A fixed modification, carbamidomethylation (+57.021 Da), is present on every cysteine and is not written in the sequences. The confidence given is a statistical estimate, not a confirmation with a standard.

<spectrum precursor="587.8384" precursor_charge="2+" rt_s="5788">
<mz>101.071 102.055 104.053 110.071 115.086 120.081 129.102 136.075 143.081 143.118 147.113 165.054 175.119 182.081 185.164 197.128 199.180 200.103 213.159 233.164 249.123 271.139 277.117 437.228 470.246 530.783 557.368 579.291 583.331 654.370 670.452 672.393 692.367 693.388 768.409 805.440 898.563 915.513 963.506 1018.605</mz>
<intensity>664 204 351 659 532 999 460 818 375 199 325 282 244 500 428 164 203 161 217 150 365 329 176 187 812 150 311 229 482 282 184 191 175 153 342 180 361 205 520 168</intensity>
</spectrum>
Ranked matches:
1. FEDLLPSIIK, strong, 90%
Formula: C56H91N11O16 | Calculated mass: 1173.6645 Da | Precursor error: -1.9 ppm | Matched intensity: 25% | Bond coverage: 4 of 9 | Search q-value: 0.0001 | Protein: Uroporphyrinogen-III synthase (DW712_23340, A0A3E4IJI4) | Location: 118-127 | Order not shown by the fragments: F1-E2, D3-L4, P6-I9
Interpreted peaks: imm E (102.055), imm F (120.081), y1-H2O (129.102), y1 (147.113), a2 (249.123), b2 (277.117), y5 (557.368), y6 (670.452), y8 (898.563)
Likely interfering peptide: AAQLLNDLHVPFEMNALSAHR (4+), giving b2 (143.081), y1 (175.119), b3 (271.139), y4 (470.246), y5 (583.331), y6 (654.370), y7 (768.409)

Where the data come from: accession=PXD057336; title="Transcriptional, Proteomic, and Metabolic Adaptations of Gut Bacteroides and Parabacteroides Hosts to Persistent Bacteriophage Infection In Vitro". The digesting enzyme was trypsin. The measurements used Orbitrap Exploris 480 as the mass spectrometer and HCD for fragmentation.